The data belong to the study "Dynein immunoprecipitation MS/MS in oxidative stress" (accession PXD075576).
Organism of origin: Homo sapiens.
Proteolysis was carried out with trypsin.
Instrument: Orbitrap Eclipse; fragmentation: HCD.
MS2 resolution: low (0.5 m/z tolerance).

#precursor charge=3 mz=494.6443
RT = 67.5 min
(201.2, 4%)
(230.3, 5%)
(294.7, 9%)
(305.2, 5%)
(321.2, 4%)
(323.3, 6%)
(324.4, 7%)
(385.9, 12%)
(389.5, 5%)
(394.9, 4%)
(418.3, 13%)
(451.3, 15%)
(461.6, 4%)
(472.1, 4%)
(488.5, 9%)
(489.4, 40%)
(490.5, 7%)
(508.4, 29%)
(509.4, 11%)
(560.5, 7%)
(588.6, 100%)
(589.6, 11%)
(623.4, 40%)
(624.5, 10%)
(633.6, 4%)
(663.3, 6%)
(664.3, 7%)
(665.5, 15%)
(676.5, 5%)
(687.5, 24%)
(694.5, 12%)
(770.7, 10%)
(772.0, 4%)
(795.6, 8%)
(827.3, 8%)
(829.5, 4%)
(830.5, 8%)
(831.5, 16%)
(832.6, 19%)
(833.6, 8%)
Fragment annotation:
- y1, 451.3
- y2, 508.4
- y3, 623.4
- y4, 694.5
- y5, 795.6
- b1, 418.3
- b2, 489.4
- b3, 588.6
- b3^2+, 294.7
- b4, 687.5
- b5^2+, 394.9
- y4-H2O, 676.5
- b5-H2O^2+, 385.9
- a3, 560.5
- y2 iso1, 509.4
- b3 iso1, 589.6
- y3 iso1, 624.5
Top candidate: [+304.2071]-IAVVTADGK[+304.2071]
Certainty: 0.99
Error: +0.0 ppm; Cleavages seen: 8 of 8; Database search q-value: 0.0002; Neutral mass: 1480.911 Da